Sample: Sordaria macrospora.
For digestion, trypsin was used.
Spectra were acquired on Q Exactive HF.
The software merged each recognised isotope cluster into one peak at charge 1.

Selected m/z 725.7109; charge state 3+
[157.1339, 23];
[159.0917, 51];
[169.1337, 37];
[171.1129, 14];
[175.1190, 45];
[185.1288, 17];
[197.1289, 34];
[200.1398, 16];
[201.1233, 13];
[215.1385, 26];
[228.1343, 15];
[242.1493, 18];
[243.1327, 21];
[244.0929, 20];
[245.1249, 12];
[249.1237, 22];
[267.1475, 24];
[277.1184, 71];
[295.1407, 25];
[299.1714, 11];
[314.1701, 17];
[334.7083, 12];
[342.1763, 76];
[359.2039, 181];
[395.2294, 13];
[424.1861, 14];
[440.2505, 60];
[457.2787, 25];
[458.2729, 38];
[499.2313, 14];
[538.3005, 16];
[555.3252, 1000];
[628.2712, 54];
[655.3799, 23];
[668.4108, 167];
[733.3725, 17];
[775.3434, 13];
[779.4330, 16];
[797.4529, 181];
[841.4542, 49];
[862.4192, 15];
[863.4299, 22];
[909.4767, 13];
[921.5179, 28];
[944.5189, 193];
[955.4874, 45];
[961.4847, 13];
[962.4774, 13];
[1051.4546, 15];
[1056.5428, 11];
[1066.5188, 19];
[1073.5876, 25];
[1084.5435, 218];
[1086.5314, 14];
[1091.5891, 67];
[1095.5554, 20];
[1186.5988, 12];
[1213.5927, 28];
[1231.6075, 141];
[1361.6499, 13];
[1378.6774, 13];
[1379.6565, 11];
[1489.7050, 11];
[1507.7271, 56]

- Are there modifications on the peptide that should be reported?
  Nope.

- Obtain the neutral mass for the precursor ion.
  The value is 2174.111 Da, the product of (m/z − 1.00728) and 3.

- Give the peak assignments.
  - y1 +R, 175.1190
- y3 +PS, 359.2039
- y4 +V, 458.2729
- y5 +P, 555.3252
- y6 +L, 668.4108
- y6²⁺, 334.7083
- y7 +E, 797.4529
- y8 +F, 944.5189
- y9 +F, 1091.5891
- b4, 457.2787
- b6 +PT, 655.3799
- b7 +W, 841.4542
- b9 +NE, 1084.5435
- b10 +F, 1231.6075
- b11 +F, 1378.6774
- b12 +E, 1507.7271
- y2-NH3, 245.1249
- y3-NH3, 342.1763
- y5-NH3, 538.3005
- y7-H2O, 779.4330
- y9-H2O, 1073.5876
- b4-NH3, 440.2505
- b10-H2O, 1213.5927
- b11-NH3, 1361.6499
- b12-H2O, 1489.7050
- a9, 1056.5428
- PV-CO internal, 169.1337
- PV internal, 197.1289
- LN-CO internal, 200.1398
- TL internal, 215.1385
- LN internal, 228.1343
- EL internal, 243.1327
- NE internal, 244.0929
- EF-CO internal, 249.1237
- EF internal, 277.1184
- EFF internal, 424.1861
- NPTW internal, 499.2313
- PTWNE internal, 628.2712
- PTWNEF internal, 775.3434
- immonium W, 159.0917

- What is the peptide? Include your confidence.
  1. KTLNPTWNEFFELPVPSR: 0.99

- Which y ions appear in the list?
  y1, y3, y4, y5, y6, y7, y8 and y9.

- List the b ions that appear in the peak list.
  b4, b6, b7, b9, b10, b11 and b12.

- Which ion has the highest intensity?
  At m/z 555.3252 the ion is y5, which denotes the last 5 residues (PVPSR), charge 1+.

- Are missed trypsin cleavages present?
  Yes; the enzyme missed 1, after K1.